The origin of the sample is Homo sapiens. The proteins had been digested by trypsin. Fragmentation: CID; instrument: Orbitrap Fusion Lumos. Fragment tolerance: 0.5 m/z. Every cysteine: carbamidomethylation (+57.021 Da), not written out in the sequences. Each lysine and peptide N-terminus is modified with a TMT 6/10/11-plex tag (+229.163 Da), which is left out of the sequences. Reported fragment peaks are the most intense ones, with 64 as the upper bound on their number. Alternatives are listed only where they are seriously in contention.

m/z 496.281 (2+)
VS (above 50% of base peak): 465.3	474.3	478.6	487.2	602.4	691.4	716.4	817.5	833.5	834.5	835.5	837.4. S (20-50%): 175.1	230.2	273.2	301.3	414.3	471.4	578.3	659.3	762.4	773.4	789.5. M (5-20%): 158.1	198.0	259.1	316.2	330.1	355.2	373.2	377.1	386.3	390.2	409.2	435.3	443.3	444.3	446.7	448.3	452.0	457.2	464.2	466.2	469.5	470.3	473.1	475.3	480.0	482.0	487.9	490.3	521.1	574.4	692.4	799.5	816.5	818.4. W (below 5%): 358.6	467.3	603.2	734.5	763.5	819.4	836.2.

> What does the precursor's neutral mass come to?
990.547 Da; that is (m/z − 1.00728) times 2.

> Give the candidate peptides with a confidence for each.
ALGMGGTR, probability 99%

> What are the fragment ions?
y1-NH3 158.1
y1 175.1
y2-NH3 259.1
a1 273.2
b1 301.3
y3-NH3 316.2
y4-NH3 373.2
a2 386.3
y4 390.2
b2 414.3
a3 443.3
b3 471.4
precursor-H2O^2 487.2
y5 521.1
a4 574.4
y6 578.3
b4 602.4
b4 M+1 603.2
b5 659.3
y7 691.4
y7 M+1 692.4
b6 716.4
a7 789.5
b7-H2O 799.5
b7 817.5
b7 M+1 818.4

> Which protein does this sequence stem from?
Deoxynucleotidyltransferase terminal-interacting protein 1 (DNTTIP1, Q9H147), residues 222 to 229.

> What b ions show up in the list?
b1, b2, b3, b4, b5, b6 and b7.

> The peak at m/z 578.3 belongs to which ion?
That peak, m/z 578.3, is y6: the last 6 residues (GMGGTR), charge 1+.

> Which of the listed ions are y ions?
y1, y4, y5, y6 and y7.